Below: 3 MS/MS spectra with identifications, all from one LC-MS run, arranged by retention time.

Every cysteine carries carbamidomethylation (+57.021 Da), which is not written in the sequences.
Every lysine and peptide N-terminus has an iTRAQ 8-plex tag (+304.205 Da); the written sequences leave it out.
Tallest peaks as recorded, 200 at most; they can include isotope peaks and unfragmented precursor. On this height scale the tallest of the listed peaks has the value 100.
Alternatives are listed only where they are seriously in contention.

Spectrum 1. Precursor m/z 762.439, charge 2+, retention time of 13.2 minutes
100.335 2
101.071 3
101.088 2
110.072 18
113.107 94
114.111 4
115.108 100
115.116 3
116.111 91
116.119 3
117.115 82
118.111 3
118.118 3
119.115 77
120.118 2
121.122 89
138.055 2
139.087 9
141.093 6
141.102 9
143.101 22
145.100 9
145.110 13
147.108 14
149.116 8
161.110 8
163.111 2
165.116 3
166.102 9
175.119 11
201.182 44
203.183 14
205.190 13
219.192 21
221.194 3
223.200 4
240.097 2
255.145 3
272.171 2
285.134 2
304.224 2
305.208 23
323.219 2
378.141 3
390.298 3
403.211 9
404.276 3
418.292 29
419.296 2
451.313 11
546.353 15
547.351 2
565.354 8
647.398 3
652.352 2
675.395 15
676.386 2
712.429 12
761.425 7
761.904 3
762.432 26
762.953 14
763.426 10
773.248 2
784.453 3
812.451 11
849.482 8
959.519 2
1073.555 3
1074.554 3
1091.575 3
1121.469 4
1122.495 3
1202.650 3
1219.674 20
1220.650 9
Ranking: {"IQEHFNK": 0.99}
Explained intensity: 69%
Fragment matches: immonium Q at 101.071, immonium H at 110.072, tag reporter at 113.107, tag reporter at 114.111, tag reporter at 115.108, tag reporter at 115.116, tag reporter at 116.111, tag reporter at 116.119, tag reporter at 117.115, tag reporter at 118.111, tag reporter at 118.118, tag reporter at 119.115, tag reporter at 120.118, tag reporter at 121.122, cleaved tag at 305.208, a(1) at 390.298, b(1) at 418.292, b(1) isotope at 419.296, y(1) at 451.313, b(2) at 546.353, y(2)-H2O at 547.351, y(2) at 565.354, a(3) at 647.398, b(3) at 675.395, y(3) at 712.429, prec++ at 762.432, a(4) at 784.453, b(4) at 812.451, y(4) at 849.482, b(5) at 959.519, b(6) at 1073.555, b(6) isotope at 1074.554

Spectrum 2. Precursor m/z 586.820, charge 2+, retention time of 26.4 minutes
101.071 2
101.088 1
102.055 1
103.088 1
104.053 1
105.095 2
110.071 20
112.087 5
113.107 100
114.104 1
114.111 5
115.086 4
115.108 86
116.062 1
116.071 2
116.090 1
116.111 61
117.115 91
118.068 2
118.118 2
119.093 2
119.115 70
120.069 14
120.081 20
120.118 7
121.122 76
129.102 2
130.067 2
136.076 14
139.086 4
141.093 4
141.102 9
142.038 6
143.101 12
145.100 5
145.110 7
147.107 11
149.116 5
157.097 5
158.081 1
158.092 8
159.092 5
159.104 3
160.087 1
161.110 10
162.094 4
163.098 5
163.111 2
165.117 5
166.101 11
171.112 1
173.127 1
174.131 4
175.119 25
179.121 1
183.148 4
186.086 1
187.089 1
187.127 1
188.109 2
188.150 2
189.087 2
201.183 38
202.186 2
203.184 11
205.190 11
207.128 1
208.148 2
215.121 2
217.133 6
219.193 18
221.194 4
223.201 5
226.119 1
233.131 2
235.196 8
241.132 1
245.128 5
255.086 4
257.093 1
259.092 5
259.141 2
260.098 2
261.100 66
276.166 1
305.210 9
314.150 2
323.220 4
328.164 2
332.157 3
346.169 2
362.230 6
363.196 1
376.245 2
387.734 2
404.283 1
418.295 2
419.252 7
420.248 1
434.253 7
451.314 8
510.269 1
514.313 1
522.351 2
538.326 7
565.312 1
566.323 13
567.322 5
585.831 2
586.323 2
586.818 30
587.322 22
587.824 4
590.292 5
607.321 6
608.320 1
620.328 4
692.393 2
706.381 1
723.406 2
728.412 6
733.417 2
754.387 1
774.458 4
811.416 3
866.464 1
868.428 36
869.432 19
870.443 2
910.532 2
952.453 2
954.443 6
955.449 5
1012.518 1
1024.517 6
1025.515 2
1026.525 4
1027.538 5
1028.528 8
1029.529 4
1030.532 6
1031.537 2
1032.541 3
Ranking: {"GGFPFSTR": 0.90}
Explained intensity: 52%
From protein: LSS (W5S119)
Position in protein: 194-201
Species: Ctenopharyngodon idella
Fragment matches: immonium R-NH3 at 112.087, tag reporter at 113.107, tag reporter at 114.104, tag reporter at 114.111, tag reporter at 115.108, tag reporter at 116.111, tag reporter at 117.115, tag reporter at 118.118, tag reporter at 119.115, tag reporter at 120.118, tag reporter at 121.122, y(1)-NH3 at 158.092, y(1) at 175.119, y(2)-NH3 at 259.141, y(2) at 276.166, cleaved tag at 305.210, y(3)-NH3 at 346.169, b(1) at 362.230, y(3) at 363.196, b(2) at 419.252, y(4) at 510.269, a(3) at 538.326, b(3) at 566.323, b(3) isotope at 567.322, prec++ at 586.818, prec++ isotope at 587.322, prec++ 2nd isotope at 587.824, y(5)-NH3 at 590.292, y(5) at 607.321, y(5) isotope at 608.320, y(6) at 754.387, y(7) at 811.416

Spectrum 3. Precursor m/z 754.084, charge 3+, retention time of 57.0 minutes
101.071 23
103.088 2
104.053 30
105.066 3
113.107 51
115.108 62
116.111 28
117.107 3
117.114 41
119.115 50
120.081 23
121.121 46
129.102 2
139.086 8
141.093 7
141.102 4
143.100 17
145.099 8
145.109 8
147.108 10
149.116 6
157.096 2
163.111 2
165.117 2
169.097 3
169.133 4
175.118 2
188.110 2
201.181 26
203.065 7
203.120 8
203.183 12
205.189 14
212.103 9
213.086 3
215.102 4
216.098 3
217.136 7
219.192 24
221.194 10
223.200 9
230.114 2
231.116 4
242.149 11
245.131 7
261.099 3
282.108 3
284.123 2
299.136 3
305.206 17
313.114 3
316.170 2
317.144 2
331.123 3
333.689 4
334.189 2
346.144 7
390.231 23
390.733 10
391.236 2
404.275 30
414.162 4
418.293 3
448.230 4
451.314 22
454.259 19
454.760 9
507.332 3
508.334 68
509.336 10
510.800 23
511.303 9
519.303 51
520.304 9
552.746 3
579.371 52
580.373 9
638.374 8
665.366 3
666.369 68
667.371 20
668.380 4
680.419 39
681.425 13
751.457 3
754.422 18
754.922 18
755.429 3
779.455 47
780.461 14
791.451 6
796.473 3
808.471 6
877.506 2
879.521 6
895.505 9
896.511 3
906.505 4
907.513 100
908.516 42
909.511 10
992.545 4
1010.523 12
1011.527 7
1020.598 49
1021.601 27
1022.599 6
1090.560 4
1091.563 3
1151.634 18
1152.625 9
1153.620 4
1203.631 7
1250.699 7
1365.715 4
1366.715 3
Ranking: {"VDFLQLMVDSQTAGK": 0.99}
Explained intensity: 71%
Fragment matches: immonium Q at 101.071, immonium M at 104.053, tag reporter at 113.107, tag reporter at 115.108, tag reporter at 116.111, tag reporter at 117.107, tag reporter at 117.114, tag reporter at 119.115, tag reporter at 121.121, int DS at 203.065, int MV-CO at 203.120, int VD at 215.102, int SQ at 216.098, int LM-CO at 217.136, int MV at 231.116, int LQ at 242.149, int LM at 245.131, int DSQ-H2O at 313.114, int SQT at 317.144, int DSQ at 331.123, b(1) at 404.275, y(1) at 451.314, y(2) at 508.334, y(2) isotope at 509.336, b(2) at 519.303, b(2) isotope at 520.304, y(3) at 579.371, y(3) isotope at 580.373, a(3) at 638.374, b(3) at 666.369, b(3) isotope at 667.371, b(3) 2nd isotope at 668.380, y(4) at 680.419, y(4) isotope at 681.425, a(4) at 751.457, b(4) at 779.455, b(4) isotope at 780.461, y(5)-NH3 at 791.451, y(5) at 808.471, y(6)-H2O at 877.506, a(5) at 879.521, y(6) at 895.505, y(6) isotope at 896.511, b(5) at 907.513, b(5) isotope at 908.516, y(7) at 1010.523, y(7) isotope at 1011.527, b(6) at 1020.598, b(6) isotope at 1021.601, b(6) 2nd isotope at 1022.599, b(7) at 1151.634, b(8) at 1250.699, b(9) at 1365.715, b(9) isotope at 1366.715

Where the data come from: Enzyme: trypsin. Data were collected on Q Exactive.